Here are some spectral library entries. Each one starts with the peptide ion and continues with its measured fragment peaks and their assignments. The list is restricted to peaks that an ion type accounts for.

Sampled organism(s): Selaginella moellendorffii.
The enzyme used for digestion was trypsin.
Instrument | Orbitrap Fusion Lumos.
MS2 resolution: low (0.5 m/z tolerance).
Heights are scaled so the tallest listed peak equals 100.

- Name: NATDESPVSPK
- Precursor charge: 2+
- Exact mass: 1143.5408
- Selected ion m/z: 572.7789
M/Z,Int.,Ion
287.24,2,b3+
331.37,3,y3+
514.37,2,b5-NH3+
527.52,4,y5+
531.45,4,b5+
564.04,100,precursor-H2O++
614.58,8,y6+
615.60,3,y6+ iso1
743.65,5,y7+
744.50,3,y7+ iso1
814.50,3,b8+
815.63,2,b8+ iso1
858.62,13,y8+
859.66,7,y8+ iso1
901.65,11,b9+
902.55,5,b9+ iso1
959.66,31,y9+
960.67,14,y9+ iso1
$$$$
ID confidence: 99%

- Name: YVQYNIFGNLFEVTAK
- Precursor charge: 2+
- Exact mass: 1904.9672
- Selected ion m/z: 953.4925
M/Z,Int.,Ion
391.32,8,b3+
547.56,6,y5+
554.51,6,b4+
668.51,5,b5+
694.55,13,y6+
753.67,5,a6+
764.51,18,b6-NH3+
765.49,8,b6-NH3+ iso1
781.58,31,b6+
782.62,10,b6+ iso1
807.69,10,y7+
910.59,5,b7-H2O+
911.72,13,b7-NH3+
912.73,7,b7-NH3+ iso1
921.69,18,y8+
922.79,11,y8+ iso1
928.69,20,b7+
929.69,10,b7+ iso1
978.78,42,y9+
979.78,33,y9+ iso1
985.75,5,b8+
1125.82,100,y10+
1126.83,69,y10+ iso1
1195.89,5,b10-NH3+
1196.82,5,b10-NH3+ iso1
1212.91,8,b10+
1213.92,7,b10+ iso1
1238.99,19,y11+
1240.00,16,y11+ iso1
1353.00,22,y12+
1353.97,17,y12+ iso1
1359.78,5,b11+
1516.08,16,y13+
1517.08,16,y13+ iso1
1588.12,14,b13+
1589.17,12,b13+ iso1
$$$$
ID confidence: 99%

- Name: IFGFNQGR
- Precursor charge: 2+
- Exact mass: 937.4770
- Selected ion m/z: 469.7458
M/Z,Int.,Ion
233.19,18,a2+
261.17,14,b2+
318.17,3,b3+
413.40,17,y7++
621.48,7,y5+
622.52,2,y5+ iso1
678.46,100,y6+
679.47,29,y6+ iso1
707.55,2,b6+
825.56,8,y7+
826.59,5,y7+ iso1
$$$$
ID confidence: 90%